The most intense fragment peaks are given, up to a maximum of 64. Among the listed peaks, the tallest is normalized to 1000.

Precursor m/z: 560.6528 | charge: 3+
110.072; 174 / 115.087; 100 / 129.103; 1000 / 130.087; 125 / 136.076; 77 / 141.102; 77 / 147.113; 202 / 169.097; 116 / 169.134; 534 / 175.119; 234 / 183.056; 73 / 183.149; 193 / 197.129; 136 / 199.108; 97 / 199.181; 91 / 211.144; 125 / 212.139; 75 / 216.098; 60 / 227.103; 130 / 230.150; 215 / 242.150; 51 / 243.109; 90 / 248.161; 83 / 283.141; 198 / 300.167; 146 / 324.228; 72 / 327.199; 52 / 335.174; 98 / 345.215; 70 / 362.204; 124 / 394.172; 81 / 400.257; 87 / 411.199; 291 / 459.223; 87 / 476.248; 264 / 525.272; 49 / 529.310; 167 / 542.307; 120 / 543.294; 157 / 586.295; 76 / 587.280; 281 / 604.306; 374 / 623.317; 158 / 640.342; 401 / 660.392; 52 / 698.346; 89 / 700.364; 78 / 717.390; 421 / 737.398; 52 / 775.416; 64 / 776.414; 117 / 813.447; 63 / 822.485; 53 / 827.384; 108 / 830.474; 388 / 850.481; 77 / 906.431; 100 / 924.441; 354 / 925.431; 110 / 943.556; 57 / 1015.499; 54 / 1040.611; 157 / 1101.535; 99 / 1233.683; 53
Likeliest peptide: TKPANQPLLIQNNTK
Reliability: 99%
Modifications: none
Calculated mass: 1678.9366 Da
Mass error: -0.0 ppm
Share of listed intensity explained: 54%
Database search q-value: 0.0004
Ion assignments: 129.10 y1-H2O; 130.09 y1-NH3; 147.11 y1; 212.14 b2-H2O; 230.15 b2; 248.16 y2; 283.14 PAN internal; 324.23 PLL internal; 327.20 b3; 362.20 y3; 411.20 PANQ internal; 459.22 y4-NH3; 476.25 y4; 586.30 y5-H2O; 587.28 y5-NH3; 604.31 y5; 623.32 b6-NH3; 640.34 b6; 700.36 y6-NH3; 717.39 y6; 737.40 b7; 813.45 y7-NH3; 822.49 a8; 830.47 y7; 850.48 b8; 943.56 y8; 1040.61 y9

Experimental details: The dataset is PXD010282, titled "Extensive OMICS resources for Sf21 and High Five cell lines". The study's record names Spodoptera frugiperda and Trichoplusia ni. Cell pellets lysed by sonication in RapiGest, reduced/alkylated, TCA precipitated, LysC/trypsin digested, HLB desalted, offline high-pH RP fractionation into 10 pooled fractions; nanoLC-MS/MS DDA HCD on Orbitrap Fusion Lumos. Digestion protease: trypsin. The software merged each recognised isotope cluster into one peak at charge 1.